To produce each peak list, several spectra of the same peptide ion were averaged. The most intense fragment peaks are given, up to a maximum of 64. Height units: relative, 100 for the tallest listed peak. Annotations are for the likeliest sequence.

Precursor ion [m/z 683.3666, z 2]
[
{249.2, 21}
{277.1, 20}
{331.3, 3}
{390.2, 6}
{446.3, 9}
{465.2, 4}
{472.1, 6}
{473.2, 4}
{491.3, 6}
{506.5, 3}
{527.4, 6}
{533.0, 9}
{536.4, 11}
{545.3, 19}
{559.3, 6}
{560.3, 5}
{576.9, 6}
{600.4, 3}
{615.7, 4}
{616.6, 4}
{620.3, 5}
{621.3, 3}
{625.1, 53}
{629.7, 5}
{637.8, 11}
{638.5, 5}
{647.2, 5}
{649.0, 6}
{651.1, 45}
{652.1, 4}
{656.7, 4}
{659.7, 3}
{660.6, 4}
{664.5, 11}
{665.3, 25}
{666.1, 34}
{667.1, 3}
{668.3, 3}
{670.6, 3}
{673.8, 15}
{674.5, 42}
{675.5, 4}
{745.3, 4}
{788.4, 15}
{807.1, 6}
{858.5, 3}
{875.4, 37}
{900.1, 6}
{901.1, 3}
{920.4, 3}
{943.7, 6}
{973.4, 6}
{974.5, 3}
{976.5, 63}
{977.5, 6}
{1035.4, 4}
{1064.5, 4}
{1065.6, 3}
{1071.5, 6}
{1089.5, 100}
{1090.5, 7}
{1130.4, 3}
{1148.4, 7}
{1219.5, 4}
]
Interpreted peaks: 331.3 is y3 +IAK; 446.3 is y4 +D; 559.3 is y5 +I; 788.4 is y7 +ND; 875.4 is y8 +S; 976.5 is y9 +T; 1089.5 is y10 +L; 545.3 is y10(2+); 277.1 is b2 +YI; 390.2 is b3 +L; 491.3 is b4 +T; 920.4 is b8; 1035.4 is b9 +D; 1148.4 is b10 +I; 1219.5 is b11 +A; 1071.5 is y10-H2O; 536.4 is y10-H2O(2+); 249.2 is a2; 674.5 is precursor-H2O(2+); 977.5 is y9 M+1; 1090.5 is y10 M+1
Call: YILTSNDIDIAK
Certainty: almost certain
PTMs: none; Calculated mass: 1364.7187 Da

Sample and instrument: Source organism: Rattus norvegicus. The experiment used CID for fragmentation. Low-resolution MS/MS; allow 0.5 m/z on fragment masses.